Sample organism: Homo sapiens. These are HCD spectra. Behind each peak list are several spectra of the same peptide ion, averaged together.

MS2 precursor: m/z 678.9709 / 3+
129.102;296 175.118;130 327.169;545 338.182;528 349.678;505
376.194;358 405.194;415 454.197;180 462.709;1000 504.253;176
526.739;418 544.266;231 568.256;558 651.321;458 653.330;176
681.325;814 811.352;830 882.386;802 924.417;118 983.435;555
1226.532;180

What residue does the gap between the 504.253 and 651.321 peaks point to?
The gap is 147.068, which matches phenylalanine (F), residue mass 147.068.

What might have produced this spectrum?
RVQC(cam)HQDQTAC(cam)FQGSGR
Conf.: high
Other candidates: none

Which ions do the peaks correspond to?
* 462.709 = b7²⁺
* 811.352 = y7
* 681.325 = b5
* 882.386 = y8
* 568.256 = b9-H2O²⁺
* 983.435 = y9
* 651.321 = y6
* 526.739 = b8²⁺
* 405.194 = b6²⁺
* 376.194 = y4
* 544.266 = b4
* 1226.532 = y11
* 454.197 = b7-NH3²⁺
* 504.253 = y5
* 653.330 = a5
* 175.118 = y1
* 924.417 = b7